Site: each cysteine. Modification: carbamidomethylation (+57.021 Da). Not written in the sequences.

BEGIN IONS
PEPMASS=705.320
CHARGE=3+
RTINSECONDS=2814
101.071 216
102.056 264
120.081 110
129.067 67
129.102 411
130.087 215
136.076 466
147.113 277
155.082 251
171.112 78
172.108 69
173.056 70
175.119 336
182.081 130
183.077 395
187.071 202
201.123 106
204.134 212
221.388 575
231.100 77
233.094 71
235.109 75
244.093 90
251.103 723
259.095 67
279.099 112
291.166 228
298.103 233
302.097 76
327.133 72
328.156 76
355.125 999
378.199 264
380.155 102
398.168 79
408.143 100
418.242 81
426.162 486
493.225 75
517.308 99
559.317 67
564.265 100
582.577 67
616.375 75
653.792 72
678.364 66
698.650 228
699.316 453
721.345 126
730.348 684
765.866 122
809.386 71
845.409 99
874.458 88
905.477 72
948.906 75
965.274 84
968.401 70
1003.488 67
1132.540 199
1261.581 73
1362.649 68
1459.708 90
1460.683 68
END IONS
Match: (pyro)-QADGAASAPTEEEEEVVKDR
Confidence: confident, 99%
PTMs: cyclisation to pyroglutamate on the N-terminus | Molecular formula: C86H136N24O38 | Cleavages seen: 16 of 19 | Protein: FERM, ARHGEF and pleckstrin domain-containing protein 1 (FARP1, Q9Y4F1) | Protein's organism: Homo sapiens | Order not shown by the fragments: Q1-A2, K18-D19
Explained peaks: b_4 (355.125), y_12²⁺ (730.348), b_5 (426.162), parent-H2O³⁺ (699.316), b_2 (183.077), y_1 (175.119), imm E (102.056), a_2 (155.082), b_3 (298.103), imm Q (101.071), internal AD (187.071), y_9 (1132.540), y_12-H2O²⁺ (721.345), y_13²⁺ (765.866), b_5-H2O (408.143), y_4 (517.308), internal ADG (244.093), y_12 (1459.708), y_7 (874.458), y_3 (418.242), a_5 (398.168), y_5 (616.375), y_10 (1261.581), y_14²⁺ (809.386), internal DG (173.056), y_11 (1362.649), y_8 (1003.488), internal GA (129.067)

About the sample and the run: The sample originates from Homo sapiens. The proteins underwent trypsin digestion. Fragmentation method: HCD.